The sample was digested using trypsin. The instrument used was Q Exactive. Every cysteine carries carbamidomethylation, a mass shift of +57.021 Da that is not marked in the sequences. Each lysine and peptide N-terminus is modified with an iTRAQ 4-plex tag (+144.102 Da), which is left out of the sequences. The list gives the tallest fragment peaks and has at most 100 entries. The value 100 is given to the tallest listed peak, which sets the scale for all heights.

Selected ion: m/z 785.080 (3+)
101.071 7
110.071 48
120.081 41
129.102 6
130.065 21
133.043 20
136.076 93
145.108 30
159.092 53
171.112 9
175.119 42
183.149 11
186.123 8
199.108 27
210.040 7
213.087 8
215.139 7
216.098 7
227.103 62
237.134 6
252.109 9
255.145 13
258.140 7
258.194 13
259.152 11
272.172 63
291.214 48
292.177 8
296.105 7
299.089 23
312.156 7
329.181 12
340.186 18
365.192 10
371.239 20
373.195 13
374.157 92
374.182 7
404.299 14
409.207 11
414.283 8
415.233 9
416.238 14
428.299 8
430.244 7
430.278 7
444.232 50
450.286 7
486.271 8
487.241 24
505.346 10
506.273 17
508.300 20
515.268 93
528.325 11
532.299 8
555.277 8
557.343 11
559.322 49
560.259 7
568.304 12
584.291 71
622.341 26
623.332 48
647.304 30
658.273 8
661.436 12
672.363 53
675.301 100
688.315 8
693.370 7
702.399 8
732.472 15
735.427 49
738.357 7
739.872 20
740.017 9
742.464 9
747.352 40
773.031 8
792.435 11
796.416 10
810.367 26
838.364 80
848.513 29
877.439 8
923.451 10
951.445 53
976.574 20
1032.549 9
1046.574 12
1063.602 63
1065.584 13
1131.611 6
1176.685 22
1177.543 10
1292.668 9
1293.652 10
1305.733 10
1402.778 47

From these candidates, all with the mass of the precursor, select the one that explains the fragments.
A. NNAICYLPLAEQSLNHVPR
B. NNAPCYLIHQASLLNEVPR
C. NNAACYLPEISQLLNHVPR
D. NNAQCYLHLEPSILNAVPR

Choose C, NNAACYLPEISQLLNHVPR. Ion matches (b and y): 10 for A, 7 for B, 22 for C and 7 for D.

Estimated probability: 99%
Ions assigned: 175.119 y1, 272.172 y2, 371.239 y3, 186.123 y3^2+, 508.300 y4, 622.341 y5, 735.427 y6, 848.513 y7, 976.574 y8, 1063.602 y9, 532.299 y9^2+, 1176.685 y10, 1305.733 y11, 1402.778 y12, 259.152 b1, 373.195 b2, 444.232 b3, 515.268 b4, 675.301 b5, 838.364 b6, 951.445 b7, 1177.543 b9, 255.145 y2-17, 1046.574 y9-17, 658.273 b5-17, 416.238 a3, 647.304 a5, 810.367 a6, 923.451 a7, 199.108 PE-28 internal, 216.098 SQ internal, 227.103 PE internal, 237.134 HV internal, 252.109 NH internal, 329.181 ISQ internal, 340.186 LPE internal, 365.192 LNH internal, 555.277 PEISQ internal, 101.071 Q immonium, 110.071 H immonium, 133.043 C(cam) immonium, 136.076 Y immonium, 145.108 cleaved tag